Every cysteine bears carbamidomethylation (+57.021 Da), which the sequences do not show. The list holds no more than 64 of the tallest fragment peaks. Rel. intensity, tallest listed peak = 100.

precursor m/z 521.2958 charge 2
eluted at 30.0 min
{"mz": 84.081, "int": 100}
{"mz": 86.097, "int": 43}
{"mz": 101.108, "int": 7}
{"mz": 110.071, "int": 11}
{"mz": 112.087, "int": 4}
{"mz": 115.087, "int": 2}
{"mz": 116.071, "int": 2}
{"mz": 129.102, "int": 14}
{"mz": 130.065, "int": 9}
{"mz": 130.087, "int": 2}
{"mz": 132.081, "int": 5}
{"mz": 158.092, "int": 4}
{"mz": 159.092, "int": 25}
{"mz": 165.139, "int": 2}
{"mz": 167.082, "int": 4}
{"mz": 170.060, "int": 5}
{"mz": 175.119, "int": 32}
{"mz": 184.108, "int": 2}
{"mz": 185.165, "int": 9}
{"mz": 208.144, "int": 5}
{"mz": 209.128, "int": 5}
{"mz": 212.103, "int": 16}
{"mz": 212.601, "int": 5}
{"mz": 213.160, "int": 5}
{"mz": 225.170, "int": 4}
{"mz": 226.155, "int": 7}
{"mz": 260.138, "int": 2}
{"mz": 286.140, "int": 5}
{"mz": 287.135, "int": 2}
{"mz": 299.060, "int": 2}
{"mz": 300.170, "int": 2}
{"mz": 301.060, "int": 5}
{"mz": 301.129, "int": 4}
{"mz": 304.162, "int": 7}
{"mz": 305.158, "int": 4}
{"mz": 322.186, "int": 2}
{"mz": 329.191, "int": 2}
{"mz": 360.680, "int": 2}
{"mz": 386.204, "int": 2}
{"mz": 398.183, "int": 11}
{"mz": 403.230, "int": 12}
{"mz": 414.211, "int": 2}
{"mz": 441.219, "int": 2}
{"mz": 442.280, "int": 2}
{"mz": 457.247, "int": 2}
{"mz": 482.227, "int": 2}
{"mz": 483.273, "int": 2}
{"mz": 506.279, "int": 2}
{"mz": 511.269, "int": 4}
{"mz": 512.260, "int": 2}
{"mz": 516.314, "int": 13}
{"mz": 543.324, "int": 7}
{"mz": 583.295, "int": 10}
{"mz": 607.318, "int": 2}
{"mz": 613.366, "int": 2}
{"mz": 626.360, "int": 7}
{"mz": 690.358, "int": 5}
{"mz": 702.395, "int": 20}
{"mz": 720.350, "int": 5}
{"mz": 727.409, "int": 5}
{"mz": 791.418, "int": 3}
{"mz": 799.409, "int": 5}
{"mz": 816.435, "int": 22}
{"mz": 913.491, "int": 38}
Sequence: KPNWLVER (confident)
Modified residues: none
Calculated monoisotopic mass: 1040.5767 Da
Error: +0.3 ppm
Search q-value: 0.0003
Marked peaks: 84.08 imm K-NH3, 86.10 imm L/I, 101.11 a1, 112.09 imm R-NH3, 158.09 y1-NH3, 159.09 imm W, 175.12 y1, 184.11 internal-PN-CO, 185.17 internal-LV-CO, 208.14 b2-H2O, 209.13 b2-NH3, 212.10 internal-PN, 213.16 internal-LV, 226.16 b2, 287.14 y2-NH3, 300.17 internal-WL, 301.13 internal-NW, 304.16 y2, 322.19 b3-H2O, 386.20 y3-NH3, 398.18 internal-PNW, 403.23 y3, 414.21 internal-NWL, 457.25 y7^2+, 511.27 internal-PNWL, 516.31 y4, 702.40 y5, 799.41 y6-NH3, 816.44 y6, 913.49 y7

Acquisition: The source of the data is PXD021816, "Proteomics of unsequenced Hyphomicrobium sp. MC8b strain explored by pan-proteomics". Origin (species): Hyphomicrobium sp. MC8b. Digestion: trypsin. Note that the instrument was Q Exactive HF.